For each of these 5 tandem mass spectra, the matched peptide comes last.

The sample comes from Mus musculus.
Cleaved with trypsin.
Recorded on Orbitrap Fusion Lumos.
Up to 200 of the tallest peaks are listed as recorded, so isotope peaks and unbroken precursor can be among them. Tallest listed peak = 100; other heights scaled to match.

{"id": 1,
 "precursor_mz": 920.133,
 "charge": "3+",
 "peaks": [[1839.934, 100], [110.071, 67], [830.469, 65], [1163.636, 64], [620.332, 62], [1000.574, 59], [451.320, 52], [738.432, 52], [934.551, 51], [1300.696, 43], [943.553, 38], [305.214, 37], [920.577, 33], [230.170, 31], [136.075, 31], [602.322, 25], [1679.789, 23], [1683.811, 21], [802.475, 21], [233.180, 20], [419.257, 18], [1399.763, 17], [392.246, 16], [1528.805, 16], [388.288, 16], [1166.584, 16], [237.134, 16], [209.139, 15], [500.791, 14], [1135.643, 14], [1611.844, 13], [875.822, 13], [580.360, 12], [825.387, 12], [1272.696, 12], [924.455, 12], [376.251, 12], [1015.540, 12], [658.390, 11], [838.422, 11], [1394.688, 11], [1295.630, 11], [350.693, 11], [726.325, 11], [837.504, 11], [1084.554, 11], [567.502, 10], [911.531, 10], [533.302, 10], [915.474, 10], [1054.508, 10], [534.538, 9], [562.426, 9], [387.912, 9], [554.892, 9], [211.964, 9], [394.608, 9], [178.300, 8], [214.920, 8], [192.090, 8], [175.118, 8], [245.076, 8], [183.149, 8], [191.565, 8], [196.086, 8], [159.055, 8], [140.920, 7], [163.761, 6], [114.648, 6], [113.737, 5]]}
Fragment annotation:
- 110.07: immonium H
- 136.08: immonium Y
- 209.14: HV-CO internal
- 237.13: HV internal
- 305.21: intact tag
- 419.26: b(1)
- 451.32: y(1)
- 533.30: b(3)
- 580.36: y(2)
- 602.32: b(4)-H2O
- 620.33: b(4)
- 738.43: y(4)
- 802.48: a(6)
- 830.47: b(6)
- 837.50: y(5)
- 838.42: b(13)²⁺
- 934.55: y(6)
- 943.55: b(7)
- 1000.57: b(8)
- 1135.64: a(9)
- 1163.64: b(9)
- 1166.58: y(8)-CH4SO
- 1272.70: a(10)
- 1295.63: y(9)-CH4SO
- 1300.70: b(10)
- 1399.76: b(11)
- 1528.81: b(12)
- 1611.84: b(13)-CH4SO
Sequence: [+304.2071]-NGGSPIIGYHVEM[+15.9949]C[+45.9877]PVGTEK[+304.2071] - 90%
Protein match: Titin (Ttn, A2ASS6)

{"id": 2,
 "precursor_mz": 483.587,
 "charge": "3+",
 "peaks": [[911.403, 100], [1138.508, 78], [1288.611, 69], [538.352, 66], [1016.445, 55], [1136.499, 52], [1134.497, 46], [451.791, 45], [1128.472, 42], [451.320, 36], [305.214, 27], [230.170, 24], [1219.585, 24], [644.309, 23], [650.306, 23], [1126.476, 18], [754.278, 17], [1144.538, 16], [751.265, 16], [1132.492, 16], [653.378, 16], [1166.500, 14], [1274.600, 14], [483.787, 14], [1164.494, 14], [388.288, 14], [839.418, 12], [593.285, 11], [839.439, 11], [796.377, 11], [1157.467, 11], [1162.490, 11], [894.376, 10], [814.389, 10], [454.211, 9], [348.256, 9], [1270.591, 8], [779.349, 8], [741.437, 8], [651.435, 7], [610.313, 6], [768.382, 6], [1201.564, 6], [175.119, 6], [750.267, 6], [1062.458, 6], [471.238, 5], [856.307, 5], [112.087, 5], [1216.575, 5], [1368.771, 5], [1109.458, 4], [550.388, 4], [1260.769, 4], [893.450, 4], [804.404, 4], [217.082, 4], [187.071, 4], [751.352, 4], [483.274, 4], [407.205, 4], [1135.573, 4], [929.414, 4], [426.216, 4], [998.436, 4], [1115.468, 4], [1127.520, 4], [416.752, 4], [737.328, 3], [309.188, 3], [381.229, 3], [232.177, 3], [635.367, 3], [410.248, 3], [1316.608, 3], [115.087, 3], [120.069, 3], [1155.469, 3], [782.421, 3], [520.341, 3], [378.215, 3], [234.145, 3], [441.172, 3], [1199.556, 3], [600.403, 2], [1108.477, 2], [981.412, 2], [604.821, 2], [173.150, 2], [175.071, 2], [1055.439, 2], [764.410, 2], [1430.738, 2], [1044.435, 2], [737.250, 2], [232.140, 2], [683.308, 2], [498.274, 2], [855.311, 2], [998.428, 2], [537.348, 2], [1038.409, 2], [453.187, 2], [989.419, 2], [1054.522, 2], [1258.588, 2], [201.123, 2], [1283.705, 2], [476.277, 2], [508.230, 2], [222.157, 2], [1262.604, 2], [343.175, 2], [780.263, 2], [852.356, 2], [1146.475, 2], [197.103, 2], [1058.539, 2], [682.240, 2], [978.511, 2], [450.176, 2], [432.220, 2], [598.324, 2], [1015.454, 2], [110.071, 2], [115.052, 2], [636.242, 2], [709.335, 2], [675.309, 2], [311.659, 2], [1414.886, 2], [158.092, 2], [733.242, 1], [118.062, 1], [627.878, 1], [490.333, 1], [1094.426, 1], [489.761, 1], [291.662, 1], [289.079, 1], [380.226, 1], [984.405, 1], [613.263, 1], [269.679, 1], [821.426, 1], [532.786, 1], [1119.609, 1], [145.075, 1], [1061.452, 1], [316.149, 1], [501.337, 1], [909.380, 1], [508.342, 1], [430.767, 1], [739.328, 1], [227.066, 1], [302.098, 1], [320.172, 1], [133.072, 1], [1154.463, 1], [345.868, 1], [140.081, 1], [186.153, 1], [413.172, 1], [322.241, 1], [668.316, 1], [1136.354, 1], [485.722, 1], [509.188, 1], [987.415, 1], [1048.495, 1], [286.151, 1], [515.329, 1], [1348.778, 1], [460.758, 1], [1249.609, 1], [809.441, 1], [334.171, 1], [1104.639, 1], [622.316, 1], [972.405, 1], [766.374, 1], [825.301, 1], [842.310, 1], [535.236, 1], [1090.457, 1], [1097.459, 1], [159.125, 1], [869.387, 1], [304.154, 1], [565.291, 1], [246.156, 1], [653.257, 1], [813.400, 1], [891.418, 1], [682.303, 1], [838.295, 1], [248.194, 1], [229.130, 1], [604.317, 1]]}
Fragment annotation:
- 112.09: immonium R-NH3
- 269.68: y(2)²⁺
- 302.10: GED internal
- 305.21: intact tag
- 334.17: b(3)²⁺
- 343.18: RGE internal
- 426.22: a(1)
- 451.32: y(1)
- 454.21: b(1)
- 489.76: y(6)-NH3²⁺
- 498.27: y(6)²⁺
- 520.34: y(2)-H2O
- 538.35: y(2)
- 593.29: b(2)-NH3
- 610.31: b(2)
- 635.37: y(3)-H2O
- 650.31: b(3)-NH3
- 653.38: y(3)
- 764.41: y(4)-H2O
- 768.38: a(4)
- 779.35: b(4)-NH3
- 782.42: y(4)
- 796.38: b(4)
- 821.43: y(5)-H2O
- 839.44: y(5)
- 894.38: b(5)-NH3
- 911.40: b(5)
- 978.51: y(6)-NH3
- 981.41: b(6)-NH3
- 998.44: b(6)
Sequence: [+304.2071]-C[+45.9877]RGEDSK[+304.2071] - 90%
Protein match: Phospholipid phosphatase 3 (Plpp3, Q99JY8)

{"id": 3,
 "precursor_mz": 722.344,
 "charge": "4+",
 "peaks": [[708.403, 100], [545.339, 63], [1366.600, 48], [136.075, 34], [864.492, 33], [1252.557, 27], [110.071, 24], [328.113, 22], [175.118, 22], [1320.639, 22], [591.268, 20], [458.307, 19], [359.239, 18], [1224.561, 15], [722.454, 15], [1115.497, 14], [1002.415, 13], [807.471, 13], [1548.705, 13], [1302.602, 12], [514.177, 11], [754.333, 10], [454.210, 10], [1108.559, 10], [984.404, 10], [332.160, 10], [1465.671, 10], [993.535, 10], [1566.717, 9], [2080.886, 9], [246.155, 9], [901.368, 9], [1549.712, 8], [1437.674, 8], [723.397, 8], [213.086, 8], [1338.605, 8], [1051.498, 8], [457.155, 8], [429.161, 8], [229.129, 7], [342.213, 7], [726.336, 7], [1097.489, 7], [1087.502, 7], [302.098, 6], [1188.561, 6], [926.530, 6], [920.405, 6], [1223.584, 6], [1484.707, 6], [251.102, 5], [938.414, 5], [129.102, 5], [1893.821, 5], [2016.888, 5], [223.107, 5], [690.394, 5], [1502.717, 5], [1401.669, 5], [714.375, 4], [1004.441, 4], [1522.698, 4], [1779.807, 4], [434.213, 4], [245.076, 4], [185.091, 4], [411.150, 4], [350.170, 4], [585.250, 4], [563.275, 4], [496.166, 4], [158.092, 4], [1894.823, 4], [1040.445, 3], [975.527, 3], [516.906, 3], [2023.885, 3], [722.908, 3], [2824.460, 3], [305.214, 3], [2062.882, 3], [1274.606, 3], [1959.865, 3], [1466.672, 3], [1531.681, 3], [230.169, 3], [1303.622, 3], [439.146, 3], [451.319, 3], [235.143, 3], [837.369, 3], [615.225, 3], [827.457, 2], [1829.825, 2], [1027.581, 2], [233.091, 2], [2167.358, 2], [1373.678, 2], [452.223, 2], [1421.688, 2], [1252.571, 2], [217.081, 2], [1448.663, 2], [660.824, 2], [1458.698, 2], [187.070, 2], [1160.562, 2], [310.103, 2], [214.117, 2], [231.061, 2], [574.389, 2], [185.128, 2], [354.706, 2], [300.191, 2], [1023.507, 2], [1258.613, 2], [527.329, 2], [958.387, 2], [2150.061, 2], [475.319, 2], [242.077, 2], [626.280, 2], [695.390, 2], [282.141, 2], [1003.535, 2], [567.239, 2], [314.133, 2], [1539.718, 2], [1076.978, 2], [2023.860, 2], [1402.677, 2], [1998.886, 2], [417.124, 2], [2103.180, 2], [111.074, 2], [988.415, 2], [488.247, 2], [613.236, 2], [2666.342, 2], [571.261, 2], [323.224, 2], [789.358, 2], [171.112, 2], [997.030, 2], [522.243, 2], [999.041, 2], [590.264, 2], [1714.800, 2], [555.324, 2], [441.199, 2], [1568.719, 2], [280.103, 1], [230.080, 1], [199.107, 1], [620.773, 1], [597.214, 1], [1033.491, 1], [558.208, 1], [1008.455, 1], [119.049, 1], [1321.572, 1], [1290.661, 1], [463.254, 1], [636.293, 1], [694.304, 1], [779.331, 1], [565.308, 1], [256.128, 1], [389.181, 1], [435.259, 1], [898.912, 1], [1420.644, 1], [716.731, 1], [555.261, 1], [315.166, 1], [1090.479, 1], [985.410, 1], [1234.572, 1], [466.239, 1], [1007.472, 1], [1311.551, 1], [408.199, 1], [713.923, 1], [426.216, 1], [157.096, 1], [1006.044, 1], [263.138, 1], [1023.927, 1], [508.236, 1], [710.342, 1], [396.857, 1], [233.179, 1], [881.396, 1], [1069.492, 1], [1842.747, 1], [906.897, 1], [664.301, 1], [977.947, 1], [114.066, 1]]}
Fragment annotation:
- 110.07: immonium H
- 111.07: immonium H M+1
- 129.10: GV-CO internal
- 136.08: immonium Y
- 157.10: GV internal
- 158.09: y(1)-NH3
- 171.11: TP-CO internal
- 175.12: y(1)
- 185.09: PD-CO internal
- 185.13: IA internal
- 187.07: EG internal
- 199.11: TP internal
- 213.09: PD internal
- 214.12: NV internal
- 217.08: DE-CO internal
- 223.11: YS-CO internal
- 229.13: y(2)-NH3
- 231.06: DD internal
- 233.09: YS-H2O internal
- 235.14: VY-CO internal
- 245.08: DE internal
- 246.16: y(2)
- 251.10: YS internal
- 263.14: VY internal
- 300.19: SVI internal
- 302.10: DEG internal
- 305.21: intact tag
- 314.13: TPD internal
- 315.17: NVT internal
- 328.11: PDD internal
- 332.16: VYS-H2O internal
- 342.21: y(3)-NH3
- 350.17: VYS internal
- 354.71: y(6)²⁺
- 359.24: y(3)
- 417.12: DDEG internal
- 426.22: a(1)
- 429.16: TPDD internal
- 452.22: HNVT internal
- 454.21: b(1)
- 457.16: PDDE internal
- 458.31: y(4)
- 463.25: YSVI internal
- 466.24: TIHN internal
- 514.18: PDDEG internal
- 527.33: y(5)-H2O
- 545.34: y(5)
- 555.26: b(11)³⁺
- 563.28: a(2)
- 591.27: b(2)
- 660.82: y(12)²⁺
- 690.39: y(6)-H2O
- 708.40: y(6)
- 726.34: a(3)
- 754.33: b(3)
- 807.47: y(7)
- 837.37: b(4)-CH4SO
- 864.49: y(8)
- 901.37: b(4)
- 938.41: b(13)-H2O²⁺
- 975.53: y(9)-H2O
- 984.40: b(5)-H2O
- 985.41: b(5)-H2O M+1
- 993.54: y(9)
- 1002.42: b(5)
- 1040.45: b(15)²⁺
- 1051.50: b(6)-CH4SO
- 1087.50: a(6)
- 1097.49: b(6)-H2O
- 1108.56: y(10)
- 1115.50: b(6)
- 1188.56: b(7)-CH4SO
- 1223.58: y(11)
- 1224.56: a(7)
- 1252.56: b(7)
- 1302.60: b(8)-CH4SO
- 1303.62: y(12)-NH3
- 1320.64: y(12)
- 1338.61: a(8)
- 1366.60: b(8)
- 1401.67: b(9)-CH4SO
- 1402.68: b(9)-CH4SO M+1
- 1421.69: y(13)
- 1437.67: a(9)
- 1465.67: b(9)
- 1466.67: b(9) M+1
- 1502.72: b(10)-CH4SO
- 1548.71: b(10)-H2O
- 1549.71: b(10)-H2O M+1
- 1566.72: b(10)
- 1714.80: b(12)-CH4SO
- 1829.83: b(13)-CH4SO
- 1893.82: b(13)
- 1894.82: b(13) M+1
Sequence: [+304.2071]-C[+45.9877]HYM[+15.9949]TIHNVTPDDEGVYSVIAR - 90%
Protein match: Titin (Ttn, A2ASS6)

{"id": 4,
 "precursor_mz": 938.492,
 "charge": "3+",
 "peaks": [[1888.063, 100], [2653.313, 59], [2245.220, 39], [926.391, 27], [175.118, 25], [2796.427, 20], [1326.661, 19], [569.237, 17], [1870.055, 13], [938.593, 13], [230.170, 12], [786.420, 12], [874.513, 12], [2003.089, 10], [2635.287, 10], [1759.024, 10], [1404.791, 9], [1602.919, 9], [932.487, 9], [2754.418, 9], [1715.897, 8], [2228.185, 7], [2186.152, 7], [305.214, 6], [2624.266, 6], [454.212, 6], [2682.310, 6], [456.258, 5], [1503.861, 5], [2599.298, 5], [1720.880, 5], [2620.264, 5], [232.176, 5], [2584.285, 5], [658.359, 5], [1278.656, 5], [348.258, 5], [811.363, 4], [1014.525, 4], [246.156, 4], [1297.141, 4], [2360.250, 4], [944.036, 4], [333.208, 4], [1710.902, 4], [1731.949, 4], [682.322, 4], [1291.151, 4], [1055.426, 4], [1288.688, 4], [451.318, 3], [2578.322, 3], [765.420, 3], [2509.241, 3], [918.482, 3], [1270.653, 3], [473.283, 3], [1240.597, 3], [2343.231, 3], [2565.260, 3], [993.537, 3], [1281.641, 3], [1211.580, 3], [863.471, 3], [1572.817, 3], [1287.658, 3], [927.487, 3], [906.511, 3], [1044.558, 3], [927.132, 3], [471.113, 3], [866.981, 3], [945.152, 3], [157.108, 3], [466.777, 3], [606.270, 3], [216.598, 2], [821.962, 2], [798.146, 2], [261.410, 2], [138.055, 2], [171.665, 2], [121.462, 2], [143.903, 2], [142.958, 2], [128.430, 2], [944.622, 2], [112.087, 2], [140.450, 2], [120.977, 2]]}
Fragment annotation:
- 112.09: immonium R-NH3
- 157.11: y(1)-H2O
- 175.12: y(1)
- 246.16: y(2)
- 305.21: intact tag
- 454.21: b(1)
- 456.26: y(4)-NH3
- 473.28: y(4)
- 569.24: b(2)
- 606.27: b(7)²⁺
- 658.36: y(6)
- 682.32: b(3)
- 786.42: y(7)
- 811.36: b(4)
- 926.39: b(5)
- 932.49: precursor-H2O³⁺
- 993.54: y(15)-NH3²⁺
- 1014.53: b(12)²⁺
- 1055.43: b(6)
- 1404.79: y(10)
- 1503.86: y(11)
- 1602.92: y(12)
- 1759.02: y(13)
- 1870.06: y(14)-H2O
- 1888.06: y(14)
- 2003.09: y(15)
- 2228.19: y(17)-NH3
- 2245.22: y(17)
- 2343.23: y(18)-NH3
- 2360.25: y(18)
Sequence: [+304.2071]-C[+45.9877]DLEDERVVGK[+304.2071]EQGQNLAR - 90%

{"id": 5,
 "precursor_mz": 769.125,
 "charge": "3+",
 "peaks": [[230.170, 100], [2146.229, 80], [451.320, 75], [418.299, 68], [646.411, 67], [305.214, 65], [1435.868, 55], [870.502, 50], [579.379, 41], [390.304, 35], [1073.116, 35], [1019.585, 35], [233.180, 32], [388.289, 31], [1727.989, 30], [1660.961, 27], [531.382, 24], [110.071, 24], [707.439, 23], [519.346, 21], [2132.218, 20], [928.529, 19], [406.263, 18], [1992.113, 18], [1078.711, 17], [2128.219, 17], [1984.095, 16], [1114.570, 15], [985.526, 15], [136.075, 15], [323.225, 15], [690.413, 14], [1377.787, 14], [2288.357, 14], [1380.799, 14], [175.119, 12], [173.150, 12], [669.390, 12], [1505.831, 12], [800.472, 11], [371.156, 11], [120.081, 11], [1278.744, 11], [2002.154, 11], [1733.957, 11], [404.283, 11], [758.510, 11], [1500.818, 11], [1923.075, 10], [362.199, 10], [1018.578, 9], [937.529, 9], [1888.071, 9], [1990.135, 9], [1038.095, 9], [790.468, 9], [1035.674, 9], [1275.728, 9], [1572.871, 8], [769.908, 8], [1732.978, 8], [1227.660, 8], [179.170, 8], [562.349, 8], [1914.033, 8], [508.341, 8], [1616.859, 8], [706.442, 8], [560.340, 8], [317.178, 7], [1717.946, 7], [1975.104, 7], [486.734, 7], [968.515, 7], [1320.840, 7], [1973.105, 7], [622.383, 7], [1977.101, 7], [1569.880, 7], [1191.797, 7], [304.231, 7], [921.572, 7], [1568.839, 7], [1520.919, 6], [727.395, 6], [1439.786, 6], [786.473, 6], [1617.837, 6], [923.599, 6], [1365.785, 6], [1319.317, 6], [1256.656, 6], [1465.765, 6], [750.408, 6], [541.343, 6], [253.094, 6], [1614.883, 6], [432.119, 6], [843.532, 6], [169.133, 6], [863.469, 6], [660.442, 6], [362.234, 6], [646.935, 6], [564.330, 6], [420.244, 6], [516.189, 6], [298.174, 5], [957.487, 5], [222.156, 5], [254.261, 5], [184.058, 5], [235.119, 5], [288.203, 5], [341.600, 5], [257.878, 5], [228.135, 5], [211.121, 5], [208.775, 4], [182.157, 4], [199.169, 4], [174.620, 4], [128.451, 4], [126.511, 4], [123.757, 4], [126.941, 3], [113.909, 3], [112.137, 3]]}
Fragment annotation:
- 136.08: immonium Y
- 305.21: intact tag
- 390.30: a(1)
- 418.30: b(1)
- 451.32: y(1)
- 531.38: b(2)
- 562.35: y(2)-NH3
- 579.38: y(2)
- 646.41: b(3)
- 690.41: y(3)-NH3
- 707.44: y(3)
- 790.47: DK[TMTpro]LE internal
- 870.50: y(4)
- 985.53: y(5)
- 1078.71: b(4)
- 1114.57: y(6)
- 1191.80: b(5)
- 1227.66: y(7)
- 1320.84: b(6)
- 1435.87: b(7)
- 1888.07: y(10)
Sequence: [TMTpro]-ILDK[TMTpro]LEDYQQK[TMTpro] - 99%
Molecular formula: C86[13C]21H176N18[15N]6O30
Calculated monoisotopic mass: 2304.3511 Da
Protein match: Nuclear pore complex protein Nup160 (Nup160, Q9Z0W3)
Stretches of unproven order: none